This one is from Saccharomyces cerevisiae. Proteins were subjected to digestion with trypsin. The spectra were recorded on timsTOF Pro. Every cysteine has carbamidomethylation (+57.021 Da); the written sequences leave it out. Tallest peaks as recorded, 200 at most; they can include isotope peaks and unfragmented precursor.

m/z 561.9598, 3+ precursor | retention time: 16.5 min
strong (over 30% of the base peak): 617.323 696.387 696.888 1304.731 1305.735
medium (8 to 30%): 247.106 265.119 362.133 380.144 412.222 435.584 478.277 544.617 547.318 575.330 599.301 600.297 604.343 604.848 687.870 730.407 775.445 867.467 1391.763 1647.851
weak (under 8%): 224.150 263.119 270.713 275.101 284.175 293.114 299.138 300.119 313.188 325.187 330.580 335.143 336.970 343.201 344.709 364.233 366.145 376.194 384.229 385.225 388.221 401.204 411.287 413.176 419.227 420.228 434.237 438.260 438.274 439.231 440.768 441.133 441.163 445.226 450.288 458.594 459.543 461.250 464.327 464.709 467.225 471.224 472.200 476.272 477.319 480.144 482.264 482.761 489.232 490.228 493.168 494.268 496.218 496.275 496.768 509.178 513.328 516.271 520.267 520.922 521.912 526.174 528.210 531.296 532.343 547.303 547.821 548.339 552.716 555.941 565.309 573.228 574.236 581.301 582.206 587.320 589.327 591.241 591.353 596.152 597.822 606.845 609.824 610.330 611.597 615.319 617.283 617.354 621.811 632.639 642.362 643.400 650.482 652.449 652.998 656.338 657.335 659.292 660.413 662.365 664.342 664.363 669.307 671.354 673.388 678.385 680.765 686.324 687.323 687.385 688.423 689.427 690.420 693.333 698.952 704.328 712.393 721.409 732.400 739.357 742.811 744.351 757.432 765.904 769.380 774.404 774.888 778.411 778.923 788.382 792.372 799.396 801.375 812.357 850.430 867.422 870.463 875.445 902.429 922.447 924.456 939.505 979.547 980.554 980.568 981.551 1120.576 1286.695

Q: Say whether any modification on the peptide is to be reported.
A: Modifications to report: none.

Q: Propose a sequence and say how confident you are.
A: EYSPNLIHLPTTNGK - secure

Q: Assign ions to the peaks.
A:
ion	m/z
y4	419.227
y5	520.267
y6	617.323
y7	730.407
y8	867.467
y8^2	434.237
y10^2	547.318
y11^2	604.343
y12	1304.731
y12^3	435.584
y13	1391.763
y13^2	696.387
b2	293.114
b3	380.144
b5	591.241
b6	704.328
b14^2	769.380
y7-H2O	712.393
y9-NH3^2	482.264
y13-H2O^2	687.385
y13-NH3^2	687.870
b2-H2O	275.101
b3-H2O	362.133
b5-H2O	573.228
b7-H2O	799.396
a2	265.119
int PNL	325.187
int LIH	364.233
int PNLI	438.274
int LIHL	477.319
int NLIH	478.277
int PNLIH	575.330
y9-NH3^2 isotope	482.761
y10^2 isotope	547.821
b5-H2O isotope	574.236
y11^2 isotope	604.848
y13^2 isotope	696.888
y12 isotope	1305.735